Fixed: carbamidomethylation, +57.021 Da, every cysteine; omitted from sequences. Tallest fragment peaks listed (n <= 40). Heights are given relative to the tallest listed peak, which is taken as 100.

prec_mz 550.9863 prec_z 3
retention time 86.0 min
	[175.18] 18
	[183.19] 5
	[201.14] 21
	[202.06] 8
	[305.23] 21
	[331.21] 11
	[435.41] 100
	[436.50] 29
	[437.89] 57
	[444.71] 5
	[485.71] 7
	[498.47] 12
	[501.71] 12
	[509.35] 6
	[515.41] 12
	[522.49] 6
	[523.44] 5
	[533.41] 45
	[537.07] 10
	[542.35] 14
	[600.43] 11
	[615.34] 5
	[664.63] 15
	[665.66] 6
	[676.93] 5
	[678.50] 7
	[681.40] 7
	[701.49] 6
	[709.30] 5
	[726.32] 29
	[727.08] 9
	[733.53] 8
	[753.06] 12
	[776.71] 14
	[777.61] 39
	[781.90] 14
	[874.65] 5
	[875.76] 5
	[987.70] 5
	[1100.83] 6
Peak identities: none
Proposed sequence: unassigned
Observed mass: 1649.937 Da

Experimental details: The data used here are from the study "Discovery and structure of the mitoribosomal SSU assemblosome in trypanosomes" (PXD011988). The sample under study is from Trypanosoma brucei brucei TREU927. Recorded for this sample: strain: TREU927; material: affinity-purified mitoribosomal small subunit assembly intermediate. The proteins underwent trypsin digestion. Tandem mass spectra were obtained on LTQ Orbitrap Elite. MS2 resolution: low (0.5 m/z tolerance).